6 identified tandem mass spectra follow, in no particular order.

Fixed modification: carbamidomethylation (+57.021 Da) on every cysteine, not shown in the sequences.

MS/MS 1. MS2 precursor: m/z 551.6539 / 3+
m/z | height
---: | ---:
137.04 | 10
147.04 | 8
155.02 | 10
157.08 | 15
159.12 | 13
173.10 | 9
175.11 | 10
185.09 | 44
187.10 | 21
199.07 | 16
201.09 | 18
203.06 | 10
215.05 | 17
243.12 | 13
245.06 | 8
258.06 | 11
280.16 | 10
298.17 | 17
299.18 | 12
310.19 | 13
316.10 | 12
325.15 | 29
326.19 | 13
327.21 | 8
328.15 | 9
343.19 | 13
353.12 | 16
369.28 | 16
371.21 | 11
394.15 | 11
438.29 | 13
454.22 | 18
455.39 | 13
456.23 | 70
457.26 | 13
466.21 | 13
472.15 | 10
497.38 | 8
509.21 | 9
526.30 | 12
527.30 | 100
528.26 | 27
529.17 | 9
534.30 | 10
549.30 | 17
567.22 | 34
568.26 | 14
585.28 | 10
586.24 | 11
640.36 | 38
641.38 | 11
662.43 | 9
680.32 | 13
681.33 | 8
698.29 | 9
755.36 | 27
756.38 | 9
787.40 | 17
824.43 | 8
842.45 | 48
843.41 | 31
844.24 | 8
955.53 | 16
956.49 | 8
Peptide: EGAILTLLSDIASALR[Label:13C(6)15N(4)] 99%
Mods: a heavy SILAC label on R16
Error: +0.9 ppm
Order taken from the database: E1-G2, L5-L7
Matched peaks: 159.12 is a2+, 185.09 is y1+, 187.10 is b2+, 258.06 is b3+, 280.16 is y2-H2O+, 298.17 is y2+, 343.19 is a4+, 353.12 is b4-H2O+, 369.28 is y3+, 371.21 is b4+, 438.29 is y4-H2O+, 456.23 is y4+, 457.26 is y4+ 13C, 466.21 is b5-H2O+, 527.30 is y5+, 528.26 is y5+ 13C, 567.22 is b6-H2O+, 568.26 is b6-H2O+ 13C, 585.28 is b6+ or y11++, 640.36 is y6+, 641.38 is y6+ 13C, 680.32 is b7-H2O+, 698.29 is b7+ or y13++, 755.36 is y7+, 756.38 is y7+ 13C, 842.45 is y8+, 843.41 is y8+ 13C, 955.53 is y9+, 956.49 is y9+ 13C

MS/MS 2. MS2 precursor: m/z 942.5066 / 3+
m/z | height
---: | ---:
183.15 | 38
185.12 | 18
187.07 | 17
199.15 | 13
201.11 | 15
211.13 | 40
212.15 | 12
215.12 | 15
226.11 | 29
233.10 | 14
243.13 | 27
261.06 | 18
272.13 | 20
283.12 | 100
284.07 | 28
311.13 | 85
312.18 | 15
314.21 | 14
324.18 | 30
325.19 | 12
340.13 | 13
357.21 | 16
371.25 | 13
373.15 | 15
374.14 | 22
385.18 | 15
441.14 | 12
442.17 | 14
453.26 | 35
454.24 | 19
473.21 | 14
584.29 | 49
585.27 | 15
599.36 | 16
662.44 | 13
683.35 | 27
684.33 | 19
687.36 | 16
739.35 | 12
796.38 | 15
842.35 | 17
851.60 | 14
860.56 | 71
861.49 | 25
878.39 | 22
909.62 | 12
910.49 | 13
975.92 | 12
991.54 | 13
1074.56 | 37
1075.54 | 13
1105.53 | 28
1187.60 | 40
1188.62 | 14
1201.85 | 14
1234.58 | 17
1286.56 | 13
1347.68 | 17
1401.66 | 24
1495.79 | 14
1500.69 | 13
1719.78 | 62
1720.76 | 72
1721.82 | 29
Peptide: YFLPIIEMVPQFLENLTDEELK[Label:13C(6)15N(2)]K[Label:13C(6)15N(2)] 99%
Mods: a heavy SILAC label on K22 and a heavy SILAC label on K23
Error: +1.3 ppm
Order taken from the database: Y1-F2, P4-E7, P10-F12, T17-D18, E19-K23
Matched peaks: 283.12 is a2+, 311.13 is b2+, 662.44 is y5+, 796.38 is b13++, 860.56 is y14++, 878.39 is y7+, 910.49 is y15++, 975.92 is y16++, 991.54 is y8+, 1105.53 is y9+, 1201.85 is y20++, 1234.58 is y10+, 1347.68 is y11+, 1719.78 is y14+, 1720.76 is b14+, 1721.82 is b14+ 13C

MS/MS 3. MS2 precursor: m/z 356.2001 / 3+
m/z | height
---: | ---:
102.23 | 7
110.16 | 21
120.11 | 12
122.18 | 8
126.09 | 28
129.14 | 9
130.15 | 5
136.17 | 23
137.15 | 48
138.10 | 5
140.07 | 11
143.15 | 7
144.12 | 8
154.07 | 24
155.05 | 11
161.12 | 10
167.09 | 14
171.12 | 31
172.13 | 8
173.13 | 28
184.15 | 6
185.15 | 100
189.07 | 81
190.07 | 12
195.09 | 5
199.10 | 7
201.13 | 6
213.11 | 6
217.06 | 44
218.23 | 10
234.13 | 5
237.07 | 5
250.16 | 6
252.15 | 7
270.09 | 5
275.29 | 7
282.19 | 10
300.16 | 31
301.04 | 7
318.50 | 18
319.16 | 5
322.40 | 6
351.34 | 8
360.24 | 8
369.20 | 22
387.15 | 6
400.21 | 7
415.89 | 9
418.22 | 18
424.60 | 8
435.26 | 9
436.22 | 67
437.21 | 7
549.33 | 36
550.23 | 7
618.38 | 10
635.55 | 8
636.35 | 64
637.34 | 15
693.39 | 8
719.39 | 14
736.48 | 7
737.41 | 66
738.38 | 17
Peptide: LSETSIK[Label:13C(6)15N(2)]DR[Label:13C(6)15N(4)] 99%
Mods: a heavy SILAC label on K7 and a heavy SILAC label on R9
Error: -0.0 ppm
Order taken from the database: L1-S2
Matched peaks: 167.09 is y1-H2O+, 173.13 is a2+, 185.15 is y1+, 201.13 is b2+, 275.29 is y4++, 300.16 is y2+, 318.50 is y8+++ or y5++, 360.24 is y6-H2O++, 369.20 is y6++, 418.22 is y3-H2O+, 436.22 is y3+, 437.21 is y3+ 13C, 549.33 is y4+, 550.23 is y4+ 13C, 618.38 is y5-H2O+, 636.35 is y5+, 637.34 is y5+ 13C, 719.39 is y6-H2O+, 737.41 is y6+, 738.38 is y6+ 13C

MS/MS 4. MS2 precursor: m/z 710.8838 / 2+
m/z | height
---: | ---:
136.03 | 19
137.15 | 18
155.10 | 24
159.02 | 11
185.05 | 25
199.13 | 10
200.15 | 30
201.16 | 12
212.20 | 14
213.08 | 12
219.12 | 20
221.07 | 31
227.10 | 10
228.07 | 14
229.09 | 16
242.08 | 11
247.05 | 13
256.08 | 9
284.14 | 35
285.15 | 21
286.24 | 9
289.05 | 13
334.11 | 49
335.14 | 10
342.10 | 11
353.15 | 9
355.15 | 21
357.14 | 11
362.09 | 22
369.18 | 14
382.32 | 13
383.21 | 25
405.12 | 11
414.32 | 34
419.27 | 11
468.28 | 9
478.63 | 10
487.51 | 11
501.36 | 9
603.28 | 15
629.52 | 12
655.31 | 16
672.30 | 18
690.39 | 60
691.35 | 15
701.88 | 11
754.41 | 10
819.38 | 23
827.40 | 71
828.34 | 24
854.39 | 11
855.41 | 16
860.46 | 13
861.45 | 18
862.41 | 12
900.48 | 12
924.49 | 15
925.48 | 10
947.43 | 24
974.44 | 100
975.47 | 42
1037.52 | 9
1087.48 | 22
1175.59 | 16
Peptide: YGLIFHSTFIGR[Label:13C(6)15N(4)] 99%
Mods: a heavy SILAC label on R12
Error: -0.6 ppm
Order taken from the database: T8-F9
Matched peaks: 185.05 is y1+, 221.07 is b2+, 242.08 is y2+, 334.11 is b3+, 355.15 is y3+, 414.32 is y7++, 419.27 is a4+, 603.28 is y5+, 629.52 is y11++, 672.30 is y6-H2O+, 690.39 is y6+, 691.35 is y6+ 13C, 701.88 is parent-H2O++, 827.40 is y7+, 828.34 is y7+ 13C, 974.44 is y8+, 975.47 is y8+ 13C, 1087.48 is y9+

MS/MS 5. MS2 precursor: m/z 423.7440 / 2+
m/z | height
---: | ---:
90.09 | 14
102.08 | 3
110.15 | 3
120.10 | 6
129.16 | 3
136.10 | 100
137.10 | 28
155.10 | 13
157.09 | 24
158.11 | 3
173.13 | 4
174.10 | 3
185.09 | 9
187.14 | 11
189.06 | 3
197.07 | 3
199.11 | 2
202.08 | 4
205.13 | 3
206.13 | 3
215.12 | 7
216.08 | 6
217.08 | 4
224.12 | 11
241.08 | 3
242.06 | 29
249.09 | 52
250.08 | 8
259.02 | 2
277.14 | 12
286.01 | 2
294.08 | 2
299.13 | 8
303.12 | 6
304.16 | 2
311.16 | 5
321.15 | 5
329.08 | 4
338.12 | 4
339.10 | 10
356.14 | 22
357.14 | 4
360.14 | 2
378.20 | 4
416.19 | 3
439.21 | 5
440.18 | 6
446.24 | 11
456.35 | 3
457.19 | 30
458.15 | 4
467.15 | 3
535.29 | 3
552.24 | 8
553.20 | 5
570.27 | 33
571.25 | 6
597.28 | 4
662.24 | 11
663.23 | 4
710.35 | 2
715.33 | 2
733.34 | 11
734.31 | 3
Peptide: LYLTNSK[Label:13C(6)15N(2)] 99%
Mods: a heavy SILAC label on K7
Error: -0.4 ppm
Order taken from the database: none
Matched peaks: 136.10 is imm(Y), 155.10 is y1+, 224.12 is y2-H2O+, 242.06 is y2+, 249.09 is a2+, 259.02 is b2-H2O+, 277.14 is b2+, 338.12 is y3-H2O+, 339.10 is y3-NH3+, 356.14 is y3+, 357.14 is y3+ 13C, 439.21 is y4-H2O+, 440.18 is y4-NH3+, 457.19 is y4+, 458.15 is y4+ 13C, 552.24 is y5-H2O+, 570.27 is y5+, 571.25 is y5+ 13C, 715.33 is y6-H2O+, 733.34 is y6+, 734.31 is y6+ 13C

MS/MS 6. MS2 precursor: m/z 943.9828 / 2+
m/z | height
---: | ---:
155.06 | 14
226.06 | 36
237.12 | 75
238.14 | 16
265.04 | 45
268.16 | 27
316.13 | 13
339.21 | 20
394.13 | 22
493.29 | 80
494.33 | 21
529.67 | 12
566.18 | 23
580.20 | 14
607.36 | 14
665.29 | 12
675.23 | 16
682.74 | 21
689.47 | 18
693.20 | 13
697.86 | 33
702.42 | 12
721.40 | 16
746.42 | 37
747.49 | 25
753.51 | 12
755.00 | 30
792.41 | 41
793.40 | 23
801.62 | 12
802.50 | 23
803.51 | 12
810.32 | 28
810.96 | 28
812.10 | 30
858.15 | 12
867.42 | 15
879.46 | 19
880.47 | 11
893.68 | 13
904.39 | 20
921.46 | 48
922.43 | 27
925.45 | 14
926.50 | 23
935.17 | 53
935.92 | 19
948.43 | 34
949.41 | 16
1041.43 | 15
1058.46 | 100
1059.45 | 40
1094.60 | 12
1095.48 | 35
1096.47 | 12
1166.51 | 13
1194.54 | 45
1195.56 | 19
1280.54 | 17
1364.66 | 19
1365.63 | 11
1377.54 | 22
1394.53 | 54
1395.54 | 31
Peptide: TYEEGLK[Label:13C(6)15N(2)]HEANNPQLK[Label:13C(6)15N(2)] 99%
Mods: a heavy SILAC label on K7 and a heavy SILAC label on K16
Error: +0.3 ppm
Order taken from the database: none
Matched peaks: 155.06 is y1+, 237.12 is a2+, 265.04 is b2+, 268.16 is y2+, 394.13 is b3+, 493.29 is y4+, 494.33 is y4+ 13C, 529.67 is y9++, 580.20 is b5+, 607.36 is y5+, 665.29 is a6+, 675.23 is b6-H2O+, 682.74 is y12++, 693.20 is b6+, 697.86 is b12++, 721.40 is y6+, 746.42 is b13++, 792.41 is y7+, 793.40 is y7+ 13C, 810.32 is b14++, 812.10 is y14++, 893.68 is y15++, 904.39 is y8-NH3+, 921.46 is y8+, 922.43 is y8+ 13C, 935.17 is parent-H2O++, 948.43 is b8-H2O+, 1041.43 is y9-NH3+, 1058.46 is y9+, 1059.45 is y9+ 13C, 1095.48 is b9+, 1096.47 is b9+ 13C, 1166.51 is b10+, 1194.54 is y10+, 1195.56 is y10+ 13C, 1280.54 is b11+, 1364.66 is y12+, 1365.63 is y12+ 13C, 1377.54 is b12-NH3+, 1394.53 is b12+, 1395.54 is b12+ 13C

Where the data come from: Taxonomy: Homo sapiens. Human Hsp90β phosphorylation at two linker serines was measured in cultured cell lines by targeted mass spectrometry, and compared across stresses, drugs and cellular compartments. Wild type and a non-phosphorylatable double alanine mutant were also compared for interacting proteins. The mass spectrometer used for acquisition was Orbitrap Fusion. Fragment m/z values are accurate only to about 0.5.